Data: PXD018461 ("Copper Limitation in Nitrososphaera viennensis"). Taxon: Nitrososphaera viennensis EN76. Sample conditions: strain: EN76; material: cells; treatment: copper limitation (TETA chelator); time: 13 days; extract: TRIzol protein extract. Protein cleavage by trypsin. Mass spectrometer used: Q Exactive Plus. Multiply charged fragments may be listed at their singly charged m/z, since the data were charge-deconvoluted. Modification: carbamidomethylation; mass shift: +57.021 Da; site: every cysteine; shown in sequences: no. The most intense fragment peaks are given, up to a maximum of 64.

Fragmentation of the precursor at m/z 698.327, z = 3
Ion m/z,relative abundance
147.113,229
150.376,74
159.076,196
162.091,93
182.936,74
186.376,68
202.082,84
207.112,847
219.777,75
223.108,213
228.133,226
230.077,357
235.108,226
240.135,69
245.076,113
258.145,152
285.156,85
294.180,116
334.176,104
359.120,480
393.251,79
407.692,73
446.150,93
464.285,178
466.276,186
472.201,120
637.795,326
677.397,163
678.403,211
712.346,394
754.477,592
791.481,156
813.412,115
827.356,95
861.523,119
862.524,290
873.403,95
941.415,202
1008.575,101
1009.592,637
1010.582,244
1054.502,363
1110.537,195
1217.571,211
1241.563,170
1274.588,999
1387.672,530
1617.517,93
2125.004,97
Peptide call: FSNDEILGYLNDMDRYK (very high, 99%)
Formula: C92H137N23O31S | Calculated mass: 2091.9572 Da | Matched intensity: 55% | Backbone bonds with an ion: 9 of 16 | Protein's organism: Nitrososphaera viennensis | Order not fixed by the main ion series: F1-S2, N3-I6, N11-D12, M13-D14, R15-Y16
Assignments:
147.113,y1
202.082,internal SN
207.112,a2
228.133,internal LN
230.077,internal ND
235.108,b2
245.076,internal DE
334.176,internal LGY
359.120,internal NDE
446.150,internal SNDE
466.276,y3
472.201,internal NDEI
637.795,y10^2
712.346,y5
941.415,y7
1054.502,y8
1217.571,y9
1274.588,y10
1387.672,y11